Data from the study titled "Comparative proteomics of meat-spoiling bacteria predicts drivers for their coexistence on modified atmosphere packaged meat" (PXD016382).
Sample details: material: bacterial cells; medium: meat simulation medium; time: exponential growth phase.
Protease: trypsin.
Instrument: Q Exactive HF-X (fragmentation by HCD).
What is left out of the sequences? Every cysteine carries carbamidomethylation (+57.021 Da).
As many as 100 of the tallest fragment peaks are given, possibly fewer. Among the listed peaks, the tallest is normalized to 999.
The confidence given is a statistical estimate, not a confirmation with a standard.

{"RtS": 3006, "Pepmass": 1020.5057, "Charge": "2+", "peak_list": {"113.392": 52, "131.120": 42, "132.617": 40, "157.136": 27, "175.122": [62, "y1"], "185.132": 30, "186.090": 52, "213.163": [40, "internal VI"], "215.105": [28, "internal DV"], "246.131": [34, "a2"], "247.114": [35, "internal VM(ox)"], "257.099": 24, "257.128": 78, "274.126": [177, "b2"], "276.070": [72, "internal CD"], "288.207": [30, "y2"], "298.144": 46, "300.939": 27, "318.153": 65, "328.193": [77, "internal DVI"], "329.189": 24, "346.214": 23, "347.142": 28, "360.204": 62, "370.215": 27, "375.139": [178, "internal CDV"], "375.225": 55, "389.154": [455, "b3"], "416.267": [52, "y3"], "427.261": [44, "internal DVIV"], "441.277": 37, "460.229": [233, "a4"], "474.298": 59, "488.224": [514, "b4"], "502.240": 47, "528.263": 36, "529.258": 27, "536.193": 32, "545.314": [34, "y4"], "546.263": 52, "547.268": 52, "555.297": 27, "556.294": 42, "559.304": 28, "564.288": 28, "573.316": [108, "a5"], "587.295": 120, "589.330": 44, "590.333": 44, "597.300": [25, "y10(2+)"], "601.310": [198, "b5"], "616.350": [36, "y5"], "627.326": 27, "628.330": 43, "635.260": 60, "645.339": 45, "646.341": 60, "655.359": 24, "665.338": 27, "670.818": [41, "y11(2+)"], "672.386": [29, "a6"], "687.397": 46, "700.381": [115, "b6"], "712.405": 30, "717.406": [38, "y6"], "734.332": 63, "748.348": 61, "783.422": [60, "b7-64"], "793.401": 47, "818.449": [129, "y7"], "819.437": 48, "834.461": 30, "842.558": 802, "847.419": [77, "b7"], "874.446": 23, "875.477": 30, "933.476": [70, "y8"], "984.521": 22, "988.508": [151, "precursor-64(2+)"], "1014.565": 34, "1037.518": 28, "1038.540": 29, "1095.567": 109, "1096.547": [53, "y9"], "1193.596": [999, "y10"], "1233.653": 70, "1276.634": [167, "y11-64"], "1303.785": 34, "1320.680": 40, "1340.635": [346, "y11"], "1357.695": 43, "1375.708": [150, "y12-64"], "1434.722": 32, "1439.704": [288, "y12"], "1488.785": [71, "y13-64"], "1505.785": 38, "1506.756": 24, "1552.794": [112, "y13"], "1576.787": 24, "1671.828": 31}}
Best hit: LCDVIVM(ox)PYDTTAEQIR
Match probability: 99%
PTMs: oxidation on M7
Theoretical neutral mass: 2038.9704 Da
Error: +13.0 ppm
Explained intensity: 61%
Bonds covered: 15 of 16
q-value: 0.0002
Protein's organism: Brochothrix thermosphacta
Precursor neutral mass: 2038.997 Da